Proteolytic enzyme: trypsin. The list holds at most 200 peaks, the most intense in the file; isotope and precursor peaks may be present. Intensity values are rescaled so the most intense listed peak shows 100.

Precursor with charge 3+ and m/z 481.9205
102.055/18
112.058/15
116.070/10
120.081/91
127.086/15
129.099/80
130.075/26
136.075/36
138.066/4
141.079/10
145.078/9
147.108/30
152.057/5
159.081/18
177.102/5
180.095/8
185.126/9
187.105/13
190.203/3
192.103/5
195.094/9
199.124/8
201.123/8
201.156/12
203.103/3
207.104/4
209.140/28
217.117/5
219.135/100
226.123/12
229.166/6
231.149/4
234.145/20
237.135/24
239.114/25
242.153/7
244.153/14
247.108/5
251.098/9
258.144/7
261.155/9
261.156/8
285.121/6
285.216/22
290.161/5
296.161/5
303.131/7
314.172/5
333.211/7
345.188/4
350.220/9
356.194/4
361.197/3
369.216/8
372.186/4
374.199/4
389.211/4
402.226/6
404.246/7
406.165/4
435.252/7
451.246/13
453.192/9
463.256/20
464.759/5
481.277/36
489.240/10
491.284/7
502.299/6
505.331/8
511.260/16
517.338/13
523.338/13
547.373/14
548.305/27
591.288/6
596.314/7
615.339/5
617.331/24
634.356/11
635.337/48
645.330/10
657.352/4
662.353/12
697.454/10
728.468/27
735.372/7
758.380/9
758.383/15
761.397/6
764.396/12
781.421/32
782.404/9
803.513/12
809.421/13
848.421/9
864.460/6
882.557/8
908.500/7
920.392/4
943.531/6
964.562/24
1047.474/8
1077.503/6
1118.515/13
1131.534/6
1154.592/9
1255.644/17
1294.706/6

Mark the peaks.
234.145  y2
333.211  y3
404.246  y4
491.284  y5
548.305  y6
635.337  y7
782.404  y8
258.144  b4++
662.353  b5
809.421  b6
217.117  y2-NH3
237.135  y5-H2O++
617.331  y7-H2O
764.396  y8-H2O
369.216  b3-NH3
645.330  b5-NH3
634.356  a5
781.421  a6
303.131  SGSA internal
406.165  EEF internal
102.055  Imm-E
120.081  Imm-F

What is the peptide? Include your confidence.
1. KKEEFFSGSAVSK | 0.99

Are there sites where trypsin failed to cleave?
2 in total, after K1 and K2.

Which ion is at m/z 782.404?
The peak at m/z 782.404 comes from y8, that is, the last 8 residues (FSGSAVSK), charge 1+.